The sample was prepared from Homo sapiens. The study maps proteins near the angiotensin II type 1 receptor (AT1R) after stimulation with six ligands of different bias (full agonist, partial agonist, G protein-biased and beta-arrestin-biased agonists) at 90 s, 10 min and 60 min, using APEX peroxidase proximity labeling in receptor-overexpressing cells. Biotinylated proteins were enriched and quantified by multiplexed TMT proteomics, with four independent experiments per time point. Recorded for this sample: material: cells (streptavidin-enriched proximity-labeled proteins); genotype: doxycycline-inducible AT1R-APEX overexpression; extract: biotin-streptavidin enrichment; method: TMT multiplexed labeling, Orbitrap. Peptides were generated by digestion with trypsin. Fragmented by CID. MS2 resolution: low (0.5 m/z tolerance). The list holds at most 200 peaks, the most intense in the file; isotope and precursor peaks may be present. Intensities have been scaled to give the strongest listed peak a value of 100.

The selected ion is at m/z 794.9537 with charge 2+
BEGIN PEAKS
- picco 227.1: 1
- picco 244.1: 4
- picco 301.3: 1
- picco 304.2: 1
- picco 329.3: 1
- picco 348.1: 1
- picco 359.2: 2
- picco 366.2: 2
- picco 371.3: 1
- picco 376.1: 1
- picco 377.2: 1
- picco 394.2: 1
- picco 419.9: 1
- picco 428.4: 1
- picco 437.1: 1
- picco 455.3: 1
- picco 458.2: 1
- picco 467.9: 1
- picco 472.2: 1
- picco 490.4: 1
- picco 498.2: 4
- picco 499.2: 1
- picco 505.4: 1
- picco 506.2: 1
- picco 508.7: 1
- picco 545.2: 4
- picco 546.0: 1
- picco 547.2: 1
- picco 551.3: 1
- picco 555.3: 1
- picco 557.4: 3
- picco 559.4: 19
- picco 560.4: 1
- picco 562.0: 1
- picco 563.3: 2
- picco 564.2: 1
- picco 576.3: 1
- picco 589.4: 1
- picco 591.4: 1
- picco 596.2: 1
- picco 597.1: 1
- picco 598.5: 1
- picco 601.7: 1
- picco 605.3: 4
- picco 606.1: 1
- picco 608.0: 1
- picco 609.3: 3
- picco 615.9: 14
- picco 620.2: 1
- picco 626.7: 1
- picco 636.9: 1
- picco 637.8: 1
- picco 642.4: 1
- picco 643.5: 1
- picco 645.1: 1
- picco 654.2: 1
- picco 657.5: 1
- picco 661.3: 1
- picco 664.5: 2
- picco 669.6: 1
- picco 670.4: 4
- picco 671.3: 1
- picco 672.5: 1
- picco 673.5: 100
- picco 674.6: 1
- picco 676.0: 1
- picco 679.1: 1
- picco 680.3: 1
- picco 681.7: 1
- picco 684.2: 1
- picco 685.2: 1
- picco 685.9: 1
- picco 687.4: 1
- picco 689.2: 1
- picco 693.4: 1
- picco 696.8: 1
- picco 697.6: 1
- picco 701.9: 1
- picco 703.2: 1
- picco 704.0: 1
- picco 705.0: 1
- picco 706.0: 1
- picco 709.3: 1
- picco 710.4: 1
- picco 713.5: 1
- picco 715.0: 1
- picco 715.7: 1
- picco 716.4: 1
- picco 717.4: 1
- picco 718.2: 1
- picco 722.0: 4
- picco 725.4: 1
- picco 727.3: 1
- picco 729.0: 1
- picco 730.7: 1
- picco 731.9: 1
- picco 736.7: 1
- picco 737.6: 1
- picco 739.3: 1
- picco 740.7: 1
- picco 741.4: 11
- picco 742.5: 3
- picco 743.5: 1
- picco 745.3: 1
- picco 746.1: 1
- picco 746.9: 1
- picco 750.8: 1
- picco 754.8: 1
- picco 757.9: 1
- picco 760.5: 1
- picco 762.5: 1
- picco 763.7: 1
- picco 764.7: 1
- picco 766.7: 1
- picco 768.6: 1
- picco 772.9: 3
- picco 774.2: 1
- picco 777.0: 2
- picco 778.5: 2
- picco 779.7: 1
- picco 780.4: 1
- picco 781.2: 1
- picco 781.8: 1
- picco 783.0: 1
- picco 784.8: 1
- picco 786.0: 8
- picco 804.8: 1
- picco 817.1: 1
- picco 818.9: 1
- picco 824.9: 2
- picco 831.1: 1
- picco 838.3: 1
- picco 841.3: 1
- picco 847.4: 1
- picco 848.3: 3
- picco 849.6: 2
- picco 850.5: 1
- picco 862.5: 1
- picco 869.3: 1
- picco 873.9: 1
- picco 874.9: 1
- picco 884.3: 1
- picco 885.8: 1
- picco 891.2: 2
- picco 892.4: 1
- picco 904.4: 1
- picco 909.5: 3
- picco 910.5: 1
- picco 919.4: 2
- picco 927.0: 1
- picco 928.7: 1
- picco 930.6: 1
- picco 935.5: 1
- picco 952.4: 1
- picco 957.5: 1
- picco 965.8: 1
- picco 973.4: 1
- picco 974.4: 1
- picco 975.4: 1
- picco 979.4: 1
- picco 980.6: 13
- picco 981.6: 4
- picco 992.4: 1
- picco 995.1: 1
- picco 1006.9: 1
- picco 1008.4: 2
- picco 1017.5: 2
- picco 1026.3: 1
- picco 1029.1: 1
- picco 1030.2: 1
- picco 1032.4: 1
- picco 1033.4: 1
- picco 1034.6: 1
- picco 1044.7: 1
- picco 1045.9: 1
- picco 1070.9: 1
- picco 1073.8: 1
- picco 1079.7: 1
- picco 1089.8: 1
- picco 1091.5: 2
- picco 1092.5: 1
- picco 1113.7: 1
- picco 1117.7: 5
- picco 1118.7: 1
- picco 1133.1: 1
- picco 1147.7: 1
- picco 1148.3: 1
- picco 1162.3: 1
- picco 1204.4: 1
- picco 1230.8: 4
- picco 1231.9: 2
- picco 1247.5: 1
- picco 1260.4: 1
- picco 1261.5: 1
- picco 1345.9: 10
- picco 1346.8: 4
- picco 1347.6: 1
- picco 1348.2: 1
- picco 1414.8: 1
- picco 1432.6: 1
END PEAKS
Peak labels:
b11^2	673.5
b9^2	559.4
b10^2	615.9
b8	980.6
b5	741.4
b11	1345.9
prec-H2O^2	786.0
b9	1117.7
b4	670.4
b11 isotope	1346.8
y2	244.1
b12^2	722.0
b8 isotope	981.6
b10	1230.8
y8	848.3
y5	609.3
b3	557.4
b7	909.5
b5 isotope	742.5
y9	919.4
b10 isotope	1231.9
b9 isotope	1118.7
b7 isotope	910.5
b4 isotope	671.3
Top hit: [TMT6plex]-VVEIAPAAHLDPQ
Assignment confidence: confident, 99%
Chemical formula: C69[13C]4H118N17[15N]O21
Monoisotopic mass: 1587.8823 Da
Explained intensity: 62%
Cleavages seen: 9 of 12
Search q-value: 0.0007
Protein: Pyruvate carboxylase, mitochondrial (PC, P11498)
Location: 274-286
Organism: Homo sapiens
Observed mass: 1587.893 Da
Cleavage: one end was not made by the enzyme
Residues the ladder does not order: V1-E3, P6-A7